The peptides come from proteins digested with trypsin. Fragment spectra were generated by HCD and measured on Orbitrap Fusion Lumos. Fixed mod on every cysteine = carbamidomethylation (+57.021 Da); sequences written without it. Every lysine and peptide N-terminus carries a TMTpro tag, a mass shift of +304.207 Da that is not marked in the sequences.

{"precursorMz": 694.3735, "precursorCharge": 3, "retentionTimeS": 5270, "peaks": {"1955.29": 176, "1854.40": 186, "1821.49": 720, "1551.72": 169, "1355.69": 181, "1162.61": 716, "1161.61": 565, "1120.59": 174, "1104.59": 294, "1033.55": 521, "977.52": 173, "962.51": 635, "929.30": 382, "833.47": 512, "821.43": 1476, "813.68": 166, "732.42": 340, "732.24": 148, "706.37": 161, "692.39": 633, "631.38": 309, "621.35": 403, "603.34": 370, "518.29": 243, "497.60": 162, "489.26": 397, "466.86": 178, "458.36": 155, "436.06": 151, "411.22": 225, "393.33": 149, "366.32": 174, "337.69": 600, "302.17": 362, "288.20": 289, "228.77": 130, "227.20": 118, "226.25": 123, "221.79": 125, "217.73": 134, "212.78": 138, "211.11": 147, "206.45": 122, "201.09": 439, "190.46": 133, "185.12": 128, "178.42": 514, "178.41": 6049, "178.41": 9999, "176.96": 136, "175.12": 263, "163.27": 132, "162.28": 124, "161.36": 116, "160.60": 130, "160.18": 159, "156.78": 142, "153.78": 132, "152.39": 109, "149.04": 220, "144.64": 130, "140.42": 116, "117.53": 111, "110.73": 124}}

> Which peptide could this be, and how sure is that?
  TQSAEVGAAETTLTELR 0.99

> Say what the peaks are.
ion	m/z
y1	175.12
y2	288.20
y4	518.29
b3-H2O	603.34
b3	621.35
y5	631.38
b4	692.39
y6	732.42
b5	821.43
y7	833.47
y8	962.51
b7	977.52
y9	1033.55
y10	1104.59
y11	1161.61
y11 M+1	1162.61

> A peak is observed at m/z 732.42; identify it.
mz=732.42; ion=y6; description=the last 6 residues (TLTELR), charge 1+

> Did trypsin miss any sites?
None.

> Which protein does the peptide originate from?
Keratin, type I cytoskeletal 18 (KRT18, P05783), residues 284 to 300.

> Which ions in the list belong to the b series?
b3, b4, b5 and b7.